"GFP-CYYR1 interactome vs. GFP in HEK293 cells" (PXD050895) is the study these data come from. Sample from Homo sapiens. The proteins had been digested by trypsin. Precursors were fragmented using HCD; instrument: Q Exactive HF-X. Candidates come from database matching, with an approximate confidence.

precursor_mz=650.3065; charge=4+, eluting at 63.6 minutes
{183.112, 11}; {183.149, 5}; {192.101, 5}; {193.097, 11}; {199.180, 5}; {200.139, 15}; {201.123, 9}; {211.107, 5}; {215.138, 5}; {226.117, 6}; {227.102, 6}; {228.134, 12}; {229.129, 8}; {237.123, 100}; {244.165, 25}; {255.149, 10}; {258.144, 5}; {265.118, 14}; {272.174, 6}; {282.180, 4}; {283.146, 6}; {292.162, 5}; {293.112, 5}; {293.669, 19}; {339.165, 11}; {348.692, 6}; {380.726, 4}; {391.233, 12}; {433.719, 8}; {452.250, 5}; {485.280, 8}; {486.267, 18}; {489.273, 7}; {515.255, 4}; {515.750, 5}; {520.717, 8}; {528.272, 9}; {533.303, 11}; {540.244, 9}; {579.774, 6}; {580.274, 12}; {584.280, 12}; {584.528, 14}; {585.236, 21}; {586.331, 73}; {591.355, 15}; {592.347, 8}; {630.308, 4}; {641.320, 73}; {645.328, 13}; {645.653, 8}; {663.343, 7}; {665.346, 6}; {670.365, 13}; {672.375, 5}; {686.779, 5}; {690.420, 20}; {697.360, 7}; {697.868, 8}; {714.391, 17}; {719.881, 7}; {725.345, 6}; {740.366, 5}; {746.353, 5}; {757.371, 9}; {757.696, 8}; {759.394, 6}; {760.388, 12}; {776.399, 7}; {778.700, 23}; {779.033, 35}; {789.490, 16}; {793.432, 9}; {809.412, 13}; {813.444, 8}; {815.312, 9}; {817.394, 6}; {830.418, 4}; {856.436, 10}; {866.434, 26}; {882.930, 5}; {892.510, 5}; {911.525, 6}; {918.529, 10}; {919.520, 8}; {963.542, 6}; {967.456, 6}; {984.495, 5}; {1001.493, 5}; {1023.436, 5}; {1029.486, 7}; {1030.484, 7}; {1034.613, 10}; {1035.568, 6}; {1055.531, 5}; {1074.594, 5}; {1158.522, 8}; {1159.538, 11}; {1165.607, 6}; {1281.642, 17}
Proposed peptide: TYPGVM[Oxidation]HSSCPQEMAAVKEFLEK
ID confidence: 85%
Molecular formula: C113H176N28O36S3; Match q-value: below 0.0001; Protein match: Acyl-protein thioesterase 2 (LYPLA2, O95372); Species: Homo sapiens; Order taken from the database: T1-Y2, G4-M6, H7-C10, P11-E13, M14-A15, E19-K23
Fragment assignments: 665.346 y5; 793.432 y6; 892.510 y7; 963.542 y8; 1165.607 y10; 760.388 y13++; 967.456 y17++; 746.353 y20+++; 778.700 y21+++; 265.118 b2; 258.144 y2-H2O; 1158.522 y21-H2O++; 1023.436 b19-NH3++; 237.123 a2; 779.033 y21+++ 13C
Probably mixed in: ERVTPPEGYEVVTVFPK/3 at m/z 649.68, with 244.165 y2; 391.233 y3; 486.267 b4; 809.412 b7; 866.434 b8; 918.529 y8; 1029.486 b9